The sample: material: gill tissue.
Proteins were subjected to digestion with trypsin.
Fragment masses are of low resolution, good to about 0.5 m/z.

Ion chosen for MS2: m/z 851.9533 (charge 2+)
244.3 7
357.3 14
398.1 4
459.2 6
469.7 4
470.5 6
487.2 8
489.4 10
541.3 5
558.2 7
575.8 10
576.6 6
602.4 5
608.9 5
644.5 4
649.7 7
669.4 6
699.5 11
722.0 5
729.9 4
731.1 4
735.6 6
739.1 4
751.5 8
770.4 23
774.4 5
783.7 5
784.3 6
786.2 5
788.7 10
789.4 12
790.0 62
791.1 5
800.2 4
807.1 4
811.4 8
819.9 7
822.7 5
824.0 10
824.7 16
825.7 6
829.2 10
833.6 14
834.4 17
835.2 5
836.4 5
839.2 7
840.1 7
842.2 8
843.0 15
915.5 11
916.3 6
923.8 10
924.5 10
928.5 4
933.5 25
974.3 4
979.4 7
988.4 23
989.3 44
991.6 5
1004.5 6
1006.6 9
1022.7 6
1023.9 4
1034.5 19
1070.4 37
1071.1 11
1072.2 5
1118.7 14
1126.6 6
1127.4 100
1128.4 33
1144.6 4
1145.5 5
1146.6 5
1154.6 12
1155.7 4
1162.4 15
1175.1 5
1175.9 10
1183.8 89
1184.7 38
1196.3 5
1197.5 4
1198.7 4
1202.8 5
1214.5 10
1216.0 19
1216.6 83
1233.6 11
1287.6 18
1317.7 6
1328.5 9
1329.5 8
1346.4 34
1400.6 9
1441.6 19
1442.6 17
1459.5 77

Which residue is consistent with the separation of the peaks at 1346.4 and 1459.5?
A gap of 113.1 fits leucine or isoleucine (L/I), residue mass 113.1.

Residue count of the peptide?
Residues: 15.

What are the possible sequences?
LINEAQTYANDILPK, 0.99

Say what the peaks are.
244.3 y2+ | 357.3 y3+ | 541.3 b5+ | 669.4 b6+ | 699.5 y6+ | 770.4 y7+ or b7+ | 843.0 p-H2O++ | 915.5 b8-H2O+ or y8-H2O+ | 933.5 y8+ or b8+ | 1004.5 b9+ | 1034.5 y9+ | 1118.7 b10+ | 1144.6 y10-H2O+ | 1145.5 y10-NH3+ | 1162.4 y10+ | 1216.6 b11-NH3+ or y11-NH3+ | 1233.6 y11+ or b11+ | 1346.4 b12+ | 1459.5 b13+

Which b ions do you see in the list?
b5, b6, b9, b10, b12 and b13.

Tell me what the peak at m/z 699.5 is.
m/z 699.5 is y6+: the last 6 residues (NDILPK), charge 1+.

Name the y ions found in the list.
y2, y3, y6, y9 and y10.

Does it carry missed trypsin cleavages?
Missed cleavages: none.